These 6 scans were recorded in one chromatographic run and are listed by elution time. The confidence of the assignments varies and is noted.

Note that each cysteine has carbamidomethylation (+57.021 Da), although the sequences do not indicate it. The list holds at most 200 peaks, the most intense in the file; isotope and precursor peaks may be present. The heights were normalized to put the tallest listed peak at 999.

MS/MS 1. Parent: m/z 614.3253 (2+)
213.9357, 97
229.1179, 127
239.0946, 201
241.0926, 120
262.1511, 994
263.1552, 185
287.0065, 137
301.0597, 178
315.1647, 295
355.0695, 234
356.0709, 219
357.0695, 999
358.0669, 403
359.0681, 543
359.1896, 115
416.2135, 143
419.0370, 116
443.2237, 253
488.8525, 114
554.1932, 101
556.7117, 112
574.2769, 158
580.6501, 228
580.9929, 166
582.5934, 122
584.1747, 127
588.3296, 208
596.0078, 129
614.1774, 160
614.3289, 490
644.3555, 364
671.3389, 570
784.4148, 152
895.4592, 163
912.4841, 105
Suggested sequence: NK(+72.02)QLPSAGPDK selected as M+1 (confidence 90%)
Marked peaks: 359.1896 y3 | 416.2135 y4 | 574.2769 y6 | 671.3389 y7 | 784.4148 y8 | 912.4841 y9 | 315.1647 b2 | 443.2237 b3 | 895.4592 y9-NH3

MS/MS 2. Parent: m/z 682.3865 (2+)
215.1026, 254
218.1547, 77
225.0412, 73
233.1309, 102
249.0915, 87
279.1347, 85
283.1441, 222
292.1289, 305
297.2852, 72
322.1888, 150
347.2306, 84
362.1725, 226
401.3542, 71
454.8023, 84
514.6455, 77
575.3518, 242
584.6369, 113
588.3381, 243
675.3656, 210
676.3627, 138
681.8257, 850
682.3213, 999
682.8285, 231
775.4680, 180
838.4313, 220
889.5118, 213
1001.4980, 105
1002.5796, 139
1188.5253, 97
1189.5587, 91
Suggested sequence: LTM(+15.99)LNTVSK(+72.02)IR (confidence 40%)
Marked peaks: 575.3518 y4 | 775.4680 y6 | 889.5118 y7 | 362.1725 b3

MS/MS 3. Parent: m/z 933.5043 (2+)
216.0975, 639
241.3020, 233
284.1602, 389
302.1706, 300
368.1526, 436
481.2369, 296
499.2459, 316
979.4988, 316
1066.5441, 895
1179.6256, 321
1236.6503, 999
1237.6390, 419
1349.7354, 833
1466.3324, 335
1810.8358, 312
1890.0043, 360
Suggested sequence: SQTSILGLSSK(+72.02)NNFVAK (confidence 35%)
Marked peaks: 1066.5441 y9 | 1179.6256 y10 | 1236.6503 y11 | 1349.7354 y12 | 216.0975 b2 | 499.2459 b5-H2O | 284.1602 int. TSI-H2O | 302.1706 int. TSI

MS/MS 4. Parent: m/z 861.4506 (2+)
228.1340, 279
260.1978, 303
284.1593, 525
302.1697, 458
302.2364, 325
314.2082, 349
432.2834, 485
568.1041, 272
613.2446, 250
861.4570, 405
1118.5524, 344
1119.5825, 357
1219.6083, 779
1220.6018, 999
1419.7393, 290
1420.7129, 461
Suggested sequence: STIK(+72.02)TDLDDDITALK selected as M+1 (confidence 40%)
Marked peaks: 260.1978 y2 | 432.2834 y4 | 1118.5524 y10 | 1219.6083 y11 | 1419.7393 y12 | 302.1697 b3 | 314.2082 y3-NH3 | 284.1593 b3-H2O | 1220.6018 y11 M+1

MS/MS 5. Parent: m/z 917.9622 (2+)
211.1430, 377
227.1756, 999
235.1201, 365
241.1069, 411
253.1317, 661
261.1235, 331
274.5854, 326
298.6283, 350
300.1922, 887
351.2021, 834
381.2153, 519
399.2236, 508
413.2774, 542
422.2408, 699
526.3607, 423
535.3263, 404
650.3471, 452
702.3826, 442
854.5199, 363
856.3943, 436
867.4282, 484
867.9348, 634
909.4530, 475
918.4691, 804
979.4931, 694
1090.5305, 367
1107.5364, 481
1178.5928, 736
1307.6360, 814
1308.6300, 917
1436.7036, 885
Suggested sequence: TPK(+72.02)EEAQSLEDLAGFK (confidence 75%)
Marked peaks: 351.2021 y3 | 422.2408 y4 | 535.3263 y5 | 650.3471 y6 | 979.4931 y9 | 1178.5928 y11 | 1307.6360 y12 | 1436.7036 y13 | 867.4282 y15^2 | 399.2236 b3 | 856.3943 b7 | 1090.5305 y10-NH3 | 381.2153 b3-H2O | 909.4530 precursor-NH3^2 | 867.9348 y15^2 M+1 | 1308.6300 y12 M+1

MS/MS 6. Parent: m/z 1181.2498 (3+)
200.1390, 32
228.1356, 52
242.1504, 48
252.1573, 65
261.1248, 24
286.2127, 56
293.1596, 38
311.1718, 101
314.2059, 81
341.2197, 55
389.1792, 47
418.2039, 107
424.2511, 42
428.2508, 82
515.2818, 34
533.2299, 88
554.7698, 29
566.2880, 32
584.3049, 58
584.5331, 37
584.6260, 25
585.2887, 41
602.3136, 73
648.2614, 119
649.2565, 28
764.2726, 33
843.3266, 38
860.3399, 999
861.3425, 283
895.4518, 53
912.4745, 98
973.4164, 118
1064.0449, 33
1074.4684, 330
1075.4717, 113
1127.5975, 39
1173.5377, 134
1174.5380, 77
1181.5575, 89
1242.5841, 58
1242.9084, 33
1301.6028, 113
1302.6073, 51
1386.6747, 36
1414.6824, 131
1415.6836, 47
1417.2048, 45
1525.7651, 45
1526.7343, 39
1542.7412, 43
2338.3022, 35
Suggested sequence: K(+72.02)INSSPNVNTTASGVEDLNIIQVTIPDDDNER selected as M+1 (confidence 35%)
Marked peaks: 418.2039 y3 | 533.2299 y4 | 648.2614 y5 | 860.3399 y7 | 973.4164 y8 | 1074.4684 y9 | 1173.5377 y10 | 1301.6028 y11 | 1414.6824 y12 | 314.2059 b2 | 428.2508 b3 | 515.2818 b4 | 602.3136 b5 | 912.4745 b8 | 1386.6747 b13 | 1064.0449 b20^2 | 584.3049 b5-H2O | 585.2887 b5-NH3 | 895.4518 b8-NH3 | 1525.7651 b15-NH3 | 286.2127 a2 | 200.1390 int. IN-CO | 228.1356 int. IN | 242.1504 int. IQ | 311.1718 int. PNV | 341.2197 int. LNI | 861.3425 y7 M+1 | 1075.4717 y9 M+1 | 1174.5380 y10 M+1 | 1302.6073 y11 M+1 | 1415.6836 y12 M+1

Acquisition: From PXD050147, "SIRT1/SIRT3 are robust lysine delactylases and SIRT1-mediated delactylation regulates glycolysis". Origin (species): Homo sapiens. Sample conditions: strain: HepG2; material: cells; health: hepatoblastoma; genotype: SIRT1 knockout; extract: lysine lactylation peptide enrichment (pan anti-Kla). Digest: trypsin. Note that the data were acquired on Q Exactive HF with HCD fragmentation.